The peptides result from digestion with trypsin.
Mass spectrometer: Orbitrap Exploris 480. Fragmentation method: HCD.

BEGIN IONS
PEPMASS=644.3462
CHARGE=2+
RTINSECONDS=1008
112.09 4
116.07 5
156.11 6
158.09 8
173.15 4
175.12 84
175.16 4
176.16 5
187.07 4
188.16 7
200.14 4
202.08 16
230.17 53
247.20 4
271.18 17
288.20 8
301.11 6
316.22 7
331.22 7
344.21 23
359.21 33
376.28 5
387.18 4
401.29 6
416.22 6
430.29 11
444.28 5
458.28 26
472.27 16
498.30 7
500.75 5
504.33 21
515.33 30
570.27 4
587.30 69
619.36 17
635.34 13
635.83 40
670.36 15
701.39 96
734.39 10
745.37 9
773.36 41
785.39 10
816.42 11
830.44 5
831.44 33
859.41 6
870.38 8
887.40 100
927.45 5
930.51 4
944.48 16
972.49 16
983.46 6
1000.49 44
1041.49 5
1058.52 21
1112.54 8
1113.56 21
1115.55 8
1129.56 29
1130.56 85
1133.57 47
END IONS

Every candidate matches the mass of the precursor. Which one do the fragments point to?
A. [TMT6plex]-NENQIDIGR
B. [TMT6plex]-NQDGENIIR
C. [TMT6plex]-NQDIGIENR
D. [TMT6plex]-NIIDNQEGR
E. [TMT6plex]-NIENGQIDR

B.

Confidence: secure
Peak assignments:
ion	m/z
imm(R-NH3)	112.09
y(1)-NH3	158.09
y(1)	175.12
int. GE	187.07
intact tag	230.17
y(2)-NH3	271.18
y(2)	288.20
int. QDG	301.11
a(1)	316.22
b(1)	344.21
y(3)	401.29
a(2)	444.28
b(2)	472.27
y(4)-NH3	498.30
y(4)	515.33
b(3)-NH3	570.27
b(3)	587.30
precursor-H2O 2+	635.34
precursor-NH3 2+	635.83
y(6)	701.39
a(5)	745.37
b(5)	773.36
y(7)	816.42
a(6)	859.41
b(6)-NH3	870.38
b(6)	887.40
y(8)-NH3	927.45
y(8)	944.48
a(7)	972.49
b(7)-NH3	983.46
b(7)	1000.49